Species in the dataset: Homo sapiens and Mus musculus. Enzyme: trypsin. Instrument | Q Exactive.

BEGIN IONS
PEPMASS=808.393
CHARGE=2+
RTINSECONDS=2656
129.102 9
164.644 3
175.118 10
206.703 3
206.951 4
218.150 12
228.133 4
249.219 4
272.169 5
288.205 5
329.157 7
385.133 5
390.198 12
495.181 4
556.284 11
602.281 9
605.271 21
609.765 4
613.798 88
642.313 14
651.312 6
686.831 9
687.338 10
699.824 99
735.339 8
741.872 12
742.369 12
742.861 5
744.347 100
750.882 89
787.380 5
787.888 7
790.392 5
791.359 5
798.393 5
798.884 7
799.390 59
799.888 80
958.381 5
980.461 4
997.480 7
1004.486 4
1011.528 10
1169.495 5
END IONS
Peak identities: y1-H2O at 129.102 | y2 at 218.150 | b3 at 329.157 | PDGD internal at 385.133 | y4 at 390.198 | b10(2+) at 556.284 | y6 at 602.281 | b5 at 605.271 | b11(2+) at 613.798 | b12(2+) at 642.313 | b13(2+) at 699.824 | b14(2+) at 735.339 | y14-H2O(2+) at 741.872 | y14-NH3(2+) at 742.369 | y14(2+) at 750.882 | y8 at 798.393 | parent-H2O(2+) at 799.390 | parent-NH3(2+) at 799.888 | b9-NH3 at 997.480 | y10 at 1011.528
Candidate peptides: {"DGRFEGRPVPDGDAK": 0.99}
Elemental formula: C68H106N22O24; Theoretical neutral mass: 1614.7750 Da; Cleavages seen: 10 of 14; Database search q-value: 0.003; Species: Homo sapiens; Observed mass: 1614.771 Da; Order not fixed by the main ion series: G2-R3, F4-E5, G6-R7, P8-V9